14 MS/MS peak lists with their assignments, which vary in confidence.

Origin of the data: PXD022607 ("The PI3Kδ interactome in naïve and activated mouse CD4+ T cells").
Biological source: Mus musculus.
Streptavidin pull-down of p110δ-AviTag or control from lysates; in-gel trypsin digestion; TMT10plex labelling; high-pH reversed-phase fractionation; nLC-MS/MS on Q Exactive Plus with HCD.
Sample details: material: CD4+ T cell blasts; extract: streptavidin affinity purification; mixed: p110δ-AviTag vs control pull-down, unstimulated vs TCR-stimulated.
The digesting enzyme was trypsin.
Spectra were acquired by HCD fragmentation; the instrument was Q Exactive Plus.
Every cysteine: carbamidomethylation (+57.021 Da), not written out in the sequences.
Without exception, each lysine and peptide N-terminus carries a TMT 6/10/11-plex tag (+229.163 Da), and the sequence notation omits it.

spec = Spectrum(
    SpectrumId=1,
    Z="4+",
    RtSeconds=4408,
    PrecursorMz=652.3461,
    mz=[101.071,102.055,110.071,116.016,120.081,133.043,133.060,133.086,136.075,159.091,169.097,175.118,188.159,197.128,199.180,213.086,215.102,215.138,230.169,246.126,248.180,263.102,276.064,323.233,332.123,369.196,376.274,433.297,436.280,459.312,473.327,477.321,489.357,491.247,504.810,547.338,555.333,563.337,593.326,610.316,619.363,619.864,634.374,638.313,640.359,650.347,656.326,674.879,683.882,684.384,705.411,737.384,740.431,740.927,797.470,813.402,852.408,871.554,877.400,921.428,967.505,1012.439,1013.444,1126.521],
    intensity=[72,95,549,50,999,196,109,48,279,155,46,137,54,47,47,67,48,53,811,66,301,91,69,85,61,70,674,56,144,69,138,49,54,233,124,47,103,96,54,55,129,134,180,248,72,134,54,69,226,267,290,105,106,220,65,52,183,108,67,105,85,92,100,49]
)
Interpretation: TCFVDCLIEQTHPEIRK selected as M+2 (prob. 99%)
Molecular formula: C108[13C]8H188N28[15N]2O33S2 | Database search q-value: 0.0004 | Order not shown by the fragments: T1-C2, P13-E14, I15-R16
Assigned peaks:
- 101.071: imm Q
- 102.055: imm E
- 110.071: imm H
- 120.081: imm F
- 133.043: imm C(cam)
- 215.102: internal VD
- 230.169: whole tag
- 276.064: internal DC
- 323.233: y3^2
- 376.274: y1
- 436.280: y5^2
- 491.247: b2
- 504.810: y6^2
- 555.333: y7^2
- 610.316: a3
- 619.363: y8^2
- 619.864: y8^2 iso1
- 638.313: b3
- 674.879: y9-H2O^2
- 683.882: y9^2
- 684.384: y9^2 iso1
- 737.384: b4
- 740.431: y10^2
- 740.927: y10^2 iso1
- 852.408: b5
- 871.554: y5
- 1012.439: b6
- 1013.444: b6 iso1

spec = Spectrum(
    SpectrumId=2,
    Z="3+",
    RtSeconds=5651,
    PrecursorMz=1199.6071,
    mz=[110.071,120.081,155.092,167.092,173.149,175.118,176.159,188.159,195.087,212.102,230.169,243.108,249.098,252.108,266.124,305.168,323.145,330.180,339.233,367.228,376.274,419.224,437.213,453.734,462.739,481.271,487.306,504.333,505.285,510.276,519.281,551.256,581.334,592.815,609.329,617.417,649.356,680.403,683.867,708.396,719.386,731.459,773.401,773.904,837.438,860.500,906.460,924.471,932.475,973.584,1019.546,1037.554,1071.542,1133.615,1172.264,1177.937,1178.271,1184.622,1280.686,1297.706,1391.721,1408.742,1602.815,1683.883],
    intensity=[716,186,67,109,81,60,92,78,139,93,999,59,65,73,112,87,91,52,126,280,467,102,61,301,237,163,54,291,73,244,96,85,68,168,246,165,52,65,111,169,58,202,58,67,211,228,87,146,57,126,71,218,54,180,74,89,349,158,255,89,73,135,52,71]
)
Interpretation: HNQVESIFLSAIDM[Oxidation]YGHQFCIENLQK selected as M+1 (prob. 99%)
Molecular formula: C154[13C]8H249N39[15N]2O47S2 | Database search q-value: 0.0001 | Order not shown by the fragments: S10-D13, M14-Y15
Assigned peaks:
- 110.071: imm H
- 120.081: imm F
- 167.092: internal GH-CO
- 195.087: internal GH
- 230.169: whole tag
- 243.108: internal NQ
- 266.124: internal HQ
- 305.168: b3^2
- 323.145: internal GHQ
- 339.233: a1
- 367.228: b1
- 376.274: y1
- 419.224: b5^2
- 453.734: b6-H2O^2
- 462.739: b6^2
- 481.271: b2
- 504.333: y2
- 510.276: b7-H2O^2
- 519.281: b7^2
- 581.334: a3
- 592.815: b8^2
- 609.329: b3
- 617.417: y3
- 649.356: b9^2
- 680.403: a4
- 683.867: b10-H2O^2
- 708.396: b4
- 719.386: b11-H2O^2
- 731.459: y4
- 773.401: y10^2
- 773.904: y10^2 iso1
- 837.438: b5
- 860.500: y5
- 906.460: b6-H2O
- 924.471: b6
- 973.584: y6
- 1019.546: b7-H2O
- 1037.554: b7
- 1133.615: y7
- 1177.937: precursor-CH4SO^3
- 1178.271: precursor-CH4SO^3 iso1
- 1184.622: b8
- 1280.686: y8
- 1297.706: b9
- 1391.721: y9-NH3
- 1408.742: y9
- 1602.815: y11
- 1683.883: b13

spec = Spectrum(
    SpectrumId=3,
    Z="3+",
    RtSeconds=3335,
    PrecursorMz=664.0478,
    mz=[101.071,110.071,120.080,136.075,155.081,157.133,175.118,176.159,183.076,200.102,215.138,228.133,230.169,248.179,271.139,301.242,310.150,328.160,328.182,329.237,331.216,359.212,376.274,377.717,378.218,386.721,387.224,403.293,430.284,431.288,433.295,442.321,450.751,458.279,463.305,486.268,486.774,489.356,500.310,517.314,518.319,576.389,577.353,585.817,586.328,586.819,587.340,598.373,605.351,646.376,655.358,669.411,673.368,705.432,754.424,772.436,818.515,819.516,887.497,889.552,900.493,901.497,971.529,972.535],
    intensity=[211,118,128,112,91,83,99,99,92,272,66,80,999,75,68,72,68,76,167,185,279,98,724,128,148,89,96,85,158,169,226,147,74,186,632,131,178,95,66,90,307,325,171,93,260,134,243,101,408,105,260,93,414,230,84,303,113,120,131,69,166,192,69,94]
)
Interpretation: EVQSVQAQALELSK selected as M+2 (prob. 95%)
Molecular formula: C81[13C]8H152N20[15N]2O28 | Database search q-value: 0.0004 | Order not shown by the fragments: Q3-S4
Assigned peaks:
- 101.071: imm Q
- 230.169: whole tag
- 271.139: internal AQA
- 328.160: internal QAQ
- 331.216: a1
- 359.212: b1
- 376.274: y1
- 430.284: a2
- 458.279: b2
- 463.305: y2
- 576.389: y3
- 655.358: b4-H2O
- 673.368: b4
- 705.432: y4
- 754.424: b5-H2O
- 772.436: b5
- 818.515: y5
- 819.516: y5 iso1
- 889.552: y6
- 900.493: b6
- 901.497: b6 iso1
- 971.529: b7
- 972.535: b7 iso1

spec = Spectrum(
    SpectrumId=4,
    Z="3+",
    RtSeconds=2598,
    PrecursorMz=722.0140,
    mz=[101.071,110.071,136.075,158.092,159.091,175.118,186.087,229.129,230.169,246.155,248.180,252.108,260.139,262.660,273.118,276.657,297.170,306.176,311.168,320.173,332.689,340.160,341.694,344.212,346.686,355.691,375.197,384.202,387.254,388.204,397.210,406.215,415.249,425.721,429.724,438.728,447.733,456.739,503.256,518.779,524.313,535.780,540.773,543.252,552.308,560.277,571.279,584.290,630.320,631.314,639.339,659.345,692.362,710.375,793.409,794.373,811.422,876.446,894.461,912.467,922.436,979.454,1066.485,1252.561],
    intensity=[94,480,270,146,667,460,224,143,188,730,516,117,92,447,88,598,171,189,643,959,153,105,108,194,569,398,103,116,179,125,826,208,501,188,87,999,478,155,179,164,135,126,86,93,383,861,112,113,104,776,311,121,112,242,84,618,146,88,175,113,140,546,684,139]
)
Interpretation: NAHSATTWSGQYAGGAEAR (prob. 75%); alternatively something else (prob. 25%)
Assigned peaks:
- 101.071: imm Q
- 110.071: imm H
- 136.075: imm Y
- 158.092: y1-NH3
- 159.091: imm W
- 175.118: y1
- 186.087: internal GQ
- 229.129: y2-NH3
- 230.169: whole tag
- 246.155: y2
- 273.118: internal SGQ
- 276.657: b3^2
- 311.168: b4-H2O^2
- 320.173: b4^2
- 344.212: b1
- 346.686: b5-H2O^2
- 355.691: b5^2
- 375.197: y3
- 387.254: a2
- 397.210: b6-H2O^2
- 406.215: b6^2
- 415.249: b2
- 447.733: b7-H2O^2
- 456.739: b7^2
- 503.256: y5
- 524.313: a3
- 540.773: b8-H2O^2
- 543.252: y6-NH3
- 552.308: b3
- 560.277: y6
- 584.290: b9-H2O^2
- 631.314: y7
- 639.339: b4
- 692.362: b5-H2O
- 710.375: b5
- 793.409: b6-H2O
- 794.373: y8
- 811.422: b6
- 894.461: b7-H2O
- 912.467: b7
- 922.436: y9
- 979.454: y10
- 1066.485: y11
- 1252.561: y12

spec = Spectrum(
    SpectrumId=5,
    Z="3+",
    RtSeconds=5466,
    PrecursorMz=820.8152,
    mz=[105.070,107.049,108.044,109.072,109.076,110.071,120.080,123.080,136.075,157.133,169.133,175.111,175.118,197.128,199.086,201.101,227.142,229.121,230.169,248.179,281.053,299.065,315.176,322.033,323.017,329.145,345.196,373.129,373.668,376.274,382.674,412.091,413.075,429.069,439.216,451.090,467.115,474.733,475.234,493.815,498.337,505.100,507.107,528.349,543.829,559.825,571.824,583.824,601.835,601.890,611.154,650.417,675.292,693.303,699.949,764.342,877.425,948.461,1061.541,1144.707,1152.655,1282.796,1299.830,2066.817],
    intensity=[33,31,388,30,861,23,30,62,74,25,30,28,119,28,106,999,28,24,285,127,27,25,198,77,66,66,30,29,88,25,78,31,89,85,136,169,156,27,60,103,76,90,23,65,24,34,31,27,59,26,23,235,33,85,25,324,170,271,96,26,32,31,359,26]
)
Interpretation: DCTSALALVPFSIKPLLR selected as M+1 (prob. 99%)
Molecular formula: C107[13C]8H193N25[15N]2O29S | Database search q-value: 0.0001 | Order not shown by the fragments: C2-S4, F11-K14, P15-L17
Assigned peaks:
- 120.080: imm F
- 175.118: y1
- 230.169: whole tag
- 345.196: b1
- 498.337: y4
- 601.890: y8^2
- 650.417: y9^2
- 675.292: b4-H2O
- 693.303: b4
- 699.949: y10^2
- 764.342: b5
- 877.425: b6
- 948.461: b7
- 1061.541: b8
- 1282.796: y9-NH3
- 1299.830: y9

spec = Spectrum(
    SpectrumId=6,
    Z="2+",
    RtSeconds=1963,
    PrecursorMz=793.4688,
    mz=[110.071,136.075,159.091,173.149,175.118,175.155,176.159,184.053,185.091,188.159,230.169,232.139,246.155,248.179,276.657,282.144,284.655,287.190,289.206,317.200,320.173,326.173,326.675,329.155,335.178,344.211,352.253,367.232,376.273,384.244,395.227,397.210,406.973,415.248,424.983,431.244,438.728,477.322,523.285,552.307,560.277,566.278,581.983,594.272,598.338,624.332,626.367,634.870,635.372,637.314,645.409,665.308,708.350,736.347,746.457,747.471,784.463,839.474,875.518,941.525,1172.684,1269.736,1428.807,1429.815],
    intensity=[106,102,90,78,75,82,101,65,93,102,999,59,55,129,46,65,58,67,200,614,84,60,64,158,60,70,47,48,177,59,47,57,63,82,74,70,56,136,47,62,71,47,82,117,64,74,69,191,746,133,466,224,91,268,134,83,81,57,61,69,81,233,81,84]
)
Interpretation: SPPSLQTPATK selected as M+1 (prob. 99%)
Molecular formula: C65[13C]8H123N15[15N]2O21 | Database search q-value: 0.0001 | Order not shown by the fragments: P2-S4, L5-Q6, P8-A9
Assigned peaks:
- 230.169: whole tag
- 282.144: internal PPS
- 289.206: a1
- 317.200: b1
- 376.273: y1
- 395.227: internal PPSL
- 477.322: y2
- 523.285: internal PPSLQ
- 598.338: b4
- 624.332: internal PPSLQT
- 634.870: y10^2
- 635.372: y10^2 iso1
- 645.409: y4
- 746.457: y5
- 839.474: b6

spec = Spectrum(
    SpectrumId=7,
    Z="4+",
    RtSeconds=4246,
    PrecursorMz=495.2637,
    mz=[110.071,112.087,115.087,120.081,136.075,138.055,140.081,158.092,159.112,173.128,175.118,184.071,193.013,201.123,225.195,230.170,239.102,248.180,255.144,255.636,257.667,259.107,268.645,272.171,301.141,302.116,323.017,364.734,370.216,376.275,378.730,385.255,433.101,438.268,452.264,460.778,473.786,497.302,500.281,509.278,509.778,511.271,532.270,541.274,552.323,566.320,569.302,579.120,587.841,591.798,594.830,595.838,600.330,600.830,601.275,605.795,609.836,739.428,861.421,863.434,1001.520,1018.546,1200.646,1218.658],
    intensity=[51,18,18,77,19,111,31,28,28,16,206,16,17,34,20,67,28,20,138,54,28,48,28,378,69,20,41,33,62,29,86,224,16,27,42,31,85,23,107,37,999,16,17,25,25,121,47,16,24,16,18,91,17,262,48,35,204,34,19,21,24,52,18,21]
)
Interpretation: QRLEFDISVCDLPR selected as M+1 (prob. 99%)
Molecular formula: C83[13C]4H142N23[15N]O26S | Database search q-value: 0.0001 | Order not shown by the fragments: Q1-R2, L3-E4, V9-C10
Assigned peaks:
- 112.087: imm R-NH3
- 120.081: imm F
- 158.092: y1-NH3
- 173.128: internal IS-CO
- 175.118: y1
- 201.123: internal IS
- 230.170: whole tag
- 255.144: y2-NH3
- 257.667: b2^2
- 272.171: y2
- 370.216: b4-NH3^2
- 378.730: b4^2
- 385.255: y3
- 452.264: b5^2
- 497.302: b2-NH3
- 500.281: y4
- 509.778: b6^2
- 566.320: b7^2
- 600.830: b8-H2O^2
- 609.836: b8^2
- 739.428: b4-NH3
- 1001.520: b6-NH3
- 1018.546: b6
- 1200.646: b8-H2O
- 1218.658: b8

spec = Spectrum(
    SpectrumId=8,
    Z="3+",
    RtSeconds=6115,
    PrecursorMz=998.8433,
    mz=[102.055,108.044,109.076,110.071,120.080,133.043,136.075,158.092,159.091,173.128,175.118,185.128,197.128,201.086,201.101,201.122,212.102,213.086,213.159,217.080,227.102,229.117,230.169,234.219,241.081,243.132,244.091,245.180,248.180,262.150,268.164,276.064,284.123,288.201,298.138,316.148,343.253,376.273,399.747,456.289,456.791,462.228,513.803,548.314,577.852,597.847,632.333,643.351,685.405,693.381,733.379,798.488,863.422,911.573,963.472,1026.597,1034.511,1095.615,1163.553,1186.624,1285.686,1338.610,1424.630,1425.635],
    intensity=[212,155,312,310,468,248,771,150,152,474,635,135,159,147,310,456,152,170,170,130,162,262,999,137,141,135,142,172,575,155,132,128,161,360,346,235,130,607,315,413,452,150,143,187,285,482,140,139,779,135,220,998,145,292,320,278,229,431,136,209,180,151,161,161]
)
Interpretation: LGVADIIDCVVLASSSEATETSQELR selected as M+2 (prob. 99%)
Molecular formula: C123[13C]4H215N32[15N]O47S | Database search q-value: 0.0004 | Order not shown by the fragments: G2-D5, V11-A13, T19-E20, S22-E24
Assigned peaks:
- 102.055: imm E
- 133.043: imm C(cam)
- 158.092: y1-NH3
- 175.118: y1
- 230.169: whole tag
- 288.201: y2
- 343.253: b1
- 632.333: y5
- 685.405: b5
- 733.379: y6
- 798.488: b6
- 911.573: b7
- 963.472: y8
- 1026.597: b8
- 1034.511: y9
- 1163.553: y10
- 1186.624: b9
- 1285.686: b10
- 1424.630: y13
- 1425.635: y13 iso1

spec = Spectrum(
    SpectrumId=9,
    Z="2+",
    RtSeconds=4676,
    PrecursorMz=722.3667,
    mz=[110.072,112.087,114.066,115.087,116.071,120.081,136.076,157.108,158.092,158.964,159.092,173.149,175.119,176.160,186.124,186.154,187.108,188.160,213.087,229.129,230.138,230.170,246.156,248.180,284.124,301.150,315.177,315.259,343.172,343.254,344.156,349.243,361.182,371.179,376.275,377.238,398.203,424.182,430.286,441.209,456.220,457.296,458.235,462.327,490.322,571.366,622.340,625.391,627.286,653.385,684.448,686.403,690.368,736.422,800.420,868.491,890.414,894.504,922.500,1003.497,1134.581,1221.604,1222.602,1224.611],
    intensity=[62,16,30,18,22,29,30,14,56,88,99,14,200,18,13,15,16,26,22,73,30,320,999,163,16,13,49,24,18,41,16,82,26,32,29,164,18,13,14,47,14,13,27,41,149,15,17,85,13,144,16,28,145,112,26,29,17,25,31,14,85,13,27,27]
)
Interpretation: FLYM[Oxidation]WPN[Deamidated]AR (prob. 99%)
Molecular formula: C66[13C]4H99N14[15N]O16S | Mass error: -2.1 ppm | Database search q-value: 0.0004 | Order not shown by the fragments: none
Assigned peaks:
- 112.087: imm R-NH3
- 120.081: imm F
- 136.076: imm Y
- 157.108: y1-H2O
- 158.092: y1-NH3
- 159.092: imm W
- 175.119: y1
- 213.087: internal PN[Deamidated]
- 229.129: y2-NH3
- 230.170: whole tag
- 246.156: y2
- 284.124: internal PN[Deamidated]A
- 343.172: y3-H2O
- 344.156: y3-NH3
- 349.243: a1
- 361.182: y3
- 377.238: b1
- 441.209: y4-NH3
- 458.235: y4
- 462.327: a2
- 490.322: b2
- 625.391: a3
- 627.286: y5-NH3
- 653.385: b3
- 690.368: precursor-CH4SO^2
- 736.422: b4-CH4SO
- 800.420: b4
- 890.414: y7-CH4SO
- 922.500: b5-CH4SO
- 1003.497: y8-CH4SO
- 1134.581: b7-CH4SO

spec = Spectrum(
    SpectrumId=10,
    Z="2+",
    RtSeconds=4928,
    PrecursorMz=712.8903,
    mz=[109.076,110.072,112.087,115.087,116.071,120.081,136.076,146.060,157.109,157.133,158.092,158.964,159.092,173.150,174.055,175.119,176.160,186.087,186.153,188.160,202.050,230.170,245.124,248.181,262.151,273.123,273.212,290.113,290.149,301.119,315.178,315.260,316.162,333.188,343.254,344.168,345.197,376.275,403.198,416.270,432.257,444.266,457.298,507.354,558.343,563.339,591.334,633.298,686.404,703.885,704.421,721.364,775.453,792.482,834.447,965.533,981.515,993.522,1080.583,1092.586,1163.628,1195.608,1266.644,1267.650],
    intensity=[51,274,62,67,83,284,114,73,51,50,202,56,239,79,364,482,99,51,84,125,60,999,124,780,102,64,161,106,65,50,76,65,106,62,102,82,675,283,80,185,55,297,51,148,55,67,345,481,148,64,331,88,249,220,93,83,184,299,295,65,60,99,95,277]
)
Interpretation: DVFLAW[Dioxidation]VASR (prob. 90%)
Molecular formula: C63[13C]4H102N15[15N]O18 | Mass error: -0.1 ppm | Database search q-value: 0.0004 | Order not shown by the fragments: none
Assigned peaks:
- 112.087: imm R-NH3
- 120.081: imm F
- 157.109: y1-H2O
- 158.092: y1-NH3
- 159.092: imm W
- 175.119: y1
- 230.170: whole tag
- 245.124: y2-NH3
- 262.151: y2
- 290.113: internal AW[Dioxidation]
- 315.178: y3-H2O
- 316.162: y3-NH3
- 333.188: y3
- 345.197: b1
- 403.198: internal LAW[Dioxidation]
- 416.270: a2
- 432.257: y4
- 444.266: b2
- 563.339: a3
- 591.334: b3
- 633.298: y5-NH3
- 686.404: b4-H2O
- 703.885: precursor-H2O^2
- 704.421: b4
- 721.364: y6
- 775.453: b5
- 834.447: y7
- 965.533: a6
- 981.515: y8
- 993.522: b6
- 1080.583: y9
- 1092.586: b7
- 1163.628: b8

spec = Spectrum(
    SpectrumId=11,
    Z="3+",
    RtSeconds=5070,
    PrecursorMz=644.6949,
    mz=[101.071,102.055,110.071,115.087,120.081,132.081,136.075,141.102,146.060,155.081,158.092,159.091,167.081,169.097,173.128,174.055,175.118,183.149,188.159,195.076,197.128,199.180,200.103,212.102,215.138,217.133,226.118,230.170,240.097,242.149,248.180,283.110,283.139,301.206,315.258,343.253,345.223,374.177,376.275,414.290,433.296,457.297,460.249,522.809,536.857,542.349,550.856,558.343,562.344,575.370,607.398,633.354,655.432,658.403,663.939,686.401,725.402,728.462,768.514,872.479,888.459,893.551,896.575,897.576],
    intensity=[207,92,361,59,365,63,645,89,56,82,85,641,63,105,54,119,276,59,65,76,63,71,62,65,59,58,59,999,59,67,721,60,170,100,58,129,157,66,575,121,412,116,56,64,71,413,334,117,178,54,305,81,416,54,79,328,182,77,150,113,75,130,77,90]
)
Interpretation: ALQLLQM[Oxidation]YYEGK selected as M+1 (prob. 99%)
Molecular formula: C83[13C]8H145N17[15N]2O24S | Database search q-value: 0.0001 | Order not shown by the fragments: none
Assigned peaks:
- 101.071: imm Q
- 102.055: imm E
- 136.075: imm Y
- 230.170: whole tag
- 301.206: b1
- 376.275: y1
- 414.290: b2
- 433.296: y2
- 542.349: b3
- 562.344: y3
- 655.432: b4
- 725.402: y4
- 768.514: b5
- 888.459: y5
- 896.575: b6
- 897.576: b6 iso1

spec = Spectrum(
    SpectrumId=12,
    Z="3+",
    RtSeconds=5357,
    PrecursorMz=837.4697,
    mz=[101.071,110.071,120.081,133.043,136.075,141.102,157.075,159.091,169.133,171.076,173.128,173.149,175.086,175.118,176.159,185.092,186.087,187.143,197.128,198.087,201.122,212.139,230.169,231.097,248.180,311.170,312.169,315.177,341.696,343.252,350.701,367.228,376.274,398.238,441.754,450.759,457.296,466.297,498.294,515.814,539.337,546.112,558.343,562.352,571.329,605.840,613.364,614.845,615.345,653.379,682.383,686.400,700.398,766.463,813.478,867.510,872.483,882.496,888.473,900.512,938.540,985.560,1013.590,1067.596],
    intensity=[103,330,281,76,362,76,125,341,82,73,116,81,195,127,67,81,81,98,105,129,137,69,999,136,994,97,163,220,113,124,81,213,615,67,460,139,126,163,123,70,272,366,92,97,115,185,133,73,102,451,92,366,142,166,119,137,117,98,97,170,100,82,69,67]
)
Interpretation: HVFSLSLQSLTEATINYK selected as M+1 (prob. 99%)
Molecular formula: C109[13C]8H187N25[15N]2O33 | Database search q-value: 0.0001 | Order not shown by the fragments: L10-T11
Assigned peaks:
- 101.071: imm Q
- 110.071: imm H
- 120.081: imm F
- 136.075: imm Y
- 173.128: internal SL-CO
- 201.122: internal SL
- 230.169: whole tag
- 231.097: internal TE
- 341.696: b4-H2O^2
- 350.701: b4^2
- 367.228: b1
- 376.274: y1
- 398.238: b5-H2O^2
- 441.754: b6-H2O^2
- 450.759: b6^2
- 466.297: b2
- 498.294: b7-H2O^2
- 539.337: y2
- 571.329: b8^2
- 605.840: b9-H2O^2
- 613.364: b3
- 614.845: b9^2
- 615.345: b9^2 iso1
- 653.379: y3
- 682.383: b4-H2O
- 700.398: b4
- 766.463: y4
- 813.478: b5
- 867.510: y5
- 882.496: b6-H2O
- 900.512: b6
- 938.540: y6
- 1013.590: b7
- 1067.596: y7

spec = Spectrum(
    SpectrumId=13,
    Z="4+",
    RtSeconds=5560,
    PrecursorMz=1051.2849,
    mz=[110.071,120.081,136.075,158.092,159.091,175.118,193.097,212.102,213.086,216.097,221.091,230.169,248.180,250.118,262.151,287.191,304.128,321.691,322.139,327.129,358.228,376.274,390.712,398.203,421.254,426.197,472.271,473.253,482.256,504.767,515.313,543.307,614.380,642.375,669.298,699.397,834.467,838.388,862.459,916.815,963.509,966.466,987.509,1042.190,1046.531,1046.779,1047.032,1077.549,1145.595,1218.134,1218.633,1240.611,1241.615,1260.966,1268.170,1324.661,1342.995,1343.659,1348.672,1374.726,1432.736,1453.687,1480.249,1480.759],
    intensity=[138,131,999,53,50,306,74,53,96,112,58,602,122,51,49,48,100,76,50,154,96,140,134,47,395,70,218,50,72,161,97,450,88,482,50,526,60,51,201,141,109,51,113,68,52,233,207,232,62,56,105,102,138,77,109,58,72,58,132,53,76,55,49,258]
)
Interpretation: GANAVGYTNYPDNVVFKFCEVAKENGMDVFR selected as M+3 (prob. 40%); alternatively GANAVGYTNYPDN[Deamidated]VVFKFCEVAKENGMDVFR selected as M+2 (prob. 30%); alternatively GANAVGYTNYPDNVVFKFCEVAKEN[Deamidated]GMDVFR selected as M+2 (prob. 15%)
Either deamidation, or the instrument picked a heavier isotope.
Assigned peaks for the first candidate:
- 120.081: imm F
- 136.075: imm Y
- 158.092: y1-NH3
- 175.118: y1
- 193.097: internal GY-CO
- 213.086: internal PD
- 216.097: internal TN
- 221.091: internal GY
- 230.169: whole tag
- 287.191: b1
- 304.128: internal GYT-H2O
- 322.139: internal GYT
- 327.129: internal PDN
- 358.228: b2
- 421.254: y3
- 426.197: internal PDNV
- 472.271: b3
- 515.313: a4
- 543.307: b4
- 614.380: a5
- 642.375: b5
- 699.397: b6
- 834.467: a7
- 838.388: y7
- 862.459: b7
- 963.509: b8
- 1077.549: b9
- 1218.134: y16^2
- 1218.633: y16^2 iso1
- 1240.611: b10
- 1241.615: b10 iso1
- 1480.249: y21^2
- 1480.759: y21^2 iso1

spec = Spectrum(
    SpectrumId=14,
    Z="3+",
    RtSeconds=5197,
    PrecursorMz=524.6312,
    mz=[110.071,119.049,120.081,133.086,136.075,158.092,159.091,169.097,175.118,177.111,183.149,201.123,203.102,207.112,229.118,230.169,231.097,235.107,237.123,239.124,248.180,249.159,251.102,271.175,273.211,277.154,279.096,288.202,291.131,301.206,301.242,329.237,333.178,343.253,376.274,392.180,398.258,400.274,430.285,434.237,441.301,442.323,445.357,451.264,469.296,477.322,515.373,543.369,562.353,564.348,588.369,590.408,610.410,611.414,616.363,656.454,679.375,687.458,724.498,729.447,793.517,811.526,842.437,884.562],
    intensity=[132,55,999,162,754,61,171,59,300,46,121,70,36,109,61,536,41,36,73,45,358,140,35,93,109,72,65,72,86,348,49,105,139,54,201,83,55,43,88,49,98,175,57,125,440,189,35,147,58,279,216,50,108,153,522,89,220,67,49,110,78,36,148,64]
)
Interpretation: APAFLYDIYLR selected as M+1 (prob. 99%)
Molecular formula: C74[13C]4H116N15[15N]O18 | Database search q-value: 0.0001 | Order not shown by the fragments: none
Assigned peaks:
- 120.081: imm F
- 136.075: imm Y
- 158.092: y1-NH3
- 169.097: internal PA
- 175.118: y1
- 201.123: internal DI-CO
- 229.118: internal DI
- 230.169: whole tag
- 249.159: internal LY-CO
- 251.102: internal YD-CO
- 271.175: y2-NH3
- 273.211: a1
- 277.154: internal LY
- 279.096: internal YD
- 288.202: y2
- 301.206: b1
- 392.180: internal LYD
- 398.258: b2
- 434.237: y3-NH3
- 441.301: a3
- 451.264: y3
- 469.296: b3
- 564.348: y4
- 588.369: a4
- 616.363: b4
- 679.375: y5
- 729.447: b5
- 842.437: y6